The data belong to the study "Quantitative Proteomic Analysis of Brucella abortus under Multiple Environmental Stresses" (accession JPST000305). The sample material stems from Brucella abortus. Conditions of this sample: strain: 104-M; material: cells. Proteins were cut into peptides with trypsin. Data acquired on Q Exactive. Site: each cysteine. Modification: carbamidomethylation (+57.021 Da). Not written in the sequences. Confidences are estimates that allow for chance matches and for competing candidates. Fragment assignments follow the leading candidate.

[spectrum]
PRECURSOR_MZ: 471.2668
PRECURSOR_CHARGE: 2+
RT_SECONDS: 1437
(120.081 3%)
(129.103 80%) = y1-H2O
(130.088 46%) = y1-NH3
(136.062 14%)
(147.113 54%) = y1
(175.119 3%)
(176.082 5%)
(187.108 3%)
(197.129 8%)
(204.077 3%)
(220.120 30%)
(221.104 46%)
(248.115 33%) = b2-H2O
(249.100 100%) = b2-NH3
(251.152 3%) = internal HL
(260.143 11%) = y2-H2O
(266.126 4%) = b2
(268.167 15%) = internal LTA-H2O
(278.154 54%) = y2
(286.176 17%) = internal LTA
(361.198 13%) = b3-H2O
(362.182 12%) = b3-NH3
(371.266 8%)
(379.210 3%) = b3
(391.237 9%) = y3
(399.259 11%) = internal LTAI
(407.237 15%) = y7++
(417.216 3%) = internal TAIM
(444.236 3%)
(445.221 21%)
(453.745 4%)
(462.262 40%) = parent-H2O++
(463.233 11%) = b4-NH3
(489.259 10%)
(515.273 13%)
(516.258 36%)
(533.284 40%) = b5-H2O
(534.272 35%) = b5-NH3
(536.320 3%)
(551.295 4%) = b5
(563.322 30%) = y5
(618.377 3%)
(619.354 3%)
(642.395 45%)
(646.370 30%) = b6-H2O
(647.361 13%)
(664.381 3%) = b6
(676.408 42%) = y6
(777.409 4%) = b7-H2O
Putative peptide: QHLTAIMK (0.99)
Mods: none | Theoretical neutral mass: 940.5164 Da | Precursor error: +2.8 ppm | Bond coverage: 6 of 7 | Protein's organism: Brucella abortus | Precursor neutral mass: 940.519 Da